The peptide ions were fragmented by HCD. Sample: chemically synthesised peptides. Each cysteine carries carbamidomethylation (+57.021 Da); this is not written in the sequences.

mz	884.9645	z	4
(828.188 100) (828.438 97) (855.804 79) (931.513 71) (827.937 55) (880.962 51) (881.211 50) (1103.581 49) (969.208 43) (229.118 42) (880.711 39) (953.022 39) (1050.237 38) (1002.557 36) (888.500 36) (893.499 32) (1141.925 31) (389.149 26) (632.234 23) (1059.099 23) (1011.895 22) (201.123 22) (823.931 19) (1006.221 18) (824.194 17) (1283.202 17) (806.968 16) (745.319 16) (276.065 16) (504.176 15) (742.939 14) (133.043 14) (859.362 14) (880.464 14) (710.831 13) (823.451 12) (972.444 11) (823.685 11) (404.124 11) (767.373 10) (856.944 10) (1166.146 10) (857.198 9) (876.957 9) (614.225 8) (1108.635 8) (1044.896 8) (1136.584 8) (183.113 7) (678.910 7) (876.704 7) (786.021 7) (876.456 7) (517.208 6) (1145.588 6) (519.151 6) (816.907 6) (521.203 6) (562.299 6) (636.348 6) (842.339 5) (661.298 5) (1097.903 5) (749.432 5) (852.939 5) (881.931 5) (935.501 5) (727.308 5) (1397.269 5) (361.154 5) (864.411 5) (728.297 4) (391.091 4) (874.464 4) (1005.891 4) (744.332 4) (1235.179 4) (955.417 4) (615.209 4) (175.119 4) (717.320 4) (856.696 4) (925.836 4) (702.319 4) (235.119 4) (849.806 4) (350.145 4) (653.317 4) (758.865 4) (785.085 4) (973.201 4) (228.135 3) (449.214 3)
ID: LDCDQINLPHDVLVEYQQRPQLLISNFIR [firm, 99%]
Modified residues: only the fixed ones; Chemical formula: C157H250N44O47S; Calculated mass: 3535.8246 Da; Precursor error: +1.2 ppm; Bonds covered: 21 of 28
Identified fragments:
  133.043 imm(C(cam))
  175.119 y1+
  201.123 a2+
  228.135 int. IN
  229.118 b2+
  235.119 int. PH
  276.065 int. DC
  350.145 int. PHD
  361.154 a3+
  389.149 b3+
  391.091 int. DCD
  404.124 int. CDQ
  449.214 int. PHDV
  504.176 b4+
  517.208 int. CDQI
  519.151 int. DCDQ
  562.299 int. PHDVL
  614.225 b5-H2O+
  615.209 b5-NH3+
  632.234 b5+
  636.348 y5+
  661.298 b11++
  678.910 y11++
  702.319 b12-NH3++
  710.831 b12++
  717.320 a6+
  727.308 b6-H2O+
  728.297 b6-NH3+
  742.939 y12++
  745.319 b6+
  749.432 y6+
  758.865 b13-NH3++
  767.373 b13++
  806.968 y13++
  816.907 b14++
  823.451 y20+++
  827.937 y27++++
  828.188 y27++++ isotope
  828.438 y27++++ 2nd isotope
  842.339 b7-NH3+
  855.804 y21+++
  856.696 y28++++
  856.944 y28++++ isotope
  857.198 y28++++ 2nd isotope
  859.362 b7+
  880.464 precursor-H2O++++
  880.711 precursor-NH3++++
  880.962 precursor-NH3++++ isotope
  881.211 precursor-NH3++++ 2nd isotope
  888.500 y14++
  893.499 y22+++
  931.513 y23+++
  953.022 y15++
  955.417 b8-NH3+
  969.208 y24+++
  972.444 b8+
  1002.557 y16++
  1011.895 y25+++
  1050.237 y26+++
  1059.099 y17++
  1103.581 y27+++
  1108.635 y18++
  1141.925 y28+++
  1166.146 y19++
  1283.202 y21++